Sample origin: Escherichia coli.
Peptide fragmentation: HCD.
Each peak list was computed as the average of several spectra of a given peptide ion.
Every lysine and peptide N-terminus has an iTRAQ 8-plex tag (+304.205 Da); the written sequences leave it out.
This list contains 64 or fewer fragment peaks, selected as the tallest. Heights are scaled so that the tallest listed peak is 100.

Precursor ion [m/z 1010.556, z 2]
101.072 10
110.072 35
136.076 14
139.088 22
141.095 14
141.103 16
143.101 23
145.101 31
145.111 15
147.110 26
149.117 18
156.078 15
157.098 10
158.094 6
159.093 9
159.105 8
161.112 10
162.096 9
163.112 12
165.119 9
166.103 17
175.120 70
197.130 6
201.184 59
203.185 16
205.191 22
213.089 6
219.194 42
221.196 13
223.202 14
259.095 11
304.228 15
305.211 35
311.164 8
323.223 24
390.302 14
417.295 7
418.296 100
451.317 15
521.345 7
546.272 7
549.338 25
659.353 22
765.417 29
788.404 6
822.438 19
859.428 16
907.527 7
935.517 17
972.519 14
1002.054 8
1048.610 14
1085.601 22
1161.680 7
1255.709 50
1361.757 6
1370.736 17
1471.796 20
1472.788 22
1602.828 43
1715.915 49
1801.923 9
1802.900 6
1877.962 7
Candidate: LMTDGILLAEIQQDR (near certain, 99%)
Elemental formula: C80[13C]7H150N23[15N]O28S
Calculated monoisotopic mass: 2019.0977 Da
Source protein: ATP-dependent RNA helicase HrpA (hrpA, P43329)
Species: Escherichia coli
Fragment annotation:
418.296: b1
175.120: y1
1255.709: y11
1602.828: y14
305.211: cleaved tag
765.417: b4
549.338: b2
1472.788: y13 13C
1085.601: y9
659.353: y5
1471.796: y13
822.438: b5
1370.736: y12
935.517: b6
859.428: y7
1048.610: b7
972.519: y8
390.302: a1
101.072: Imm-Q
1002.054: precursor-NH3++
907.527: a6
521.345: a2
546.272: y4
1161.680: b8
788.404: y6
158.094: y1-NH3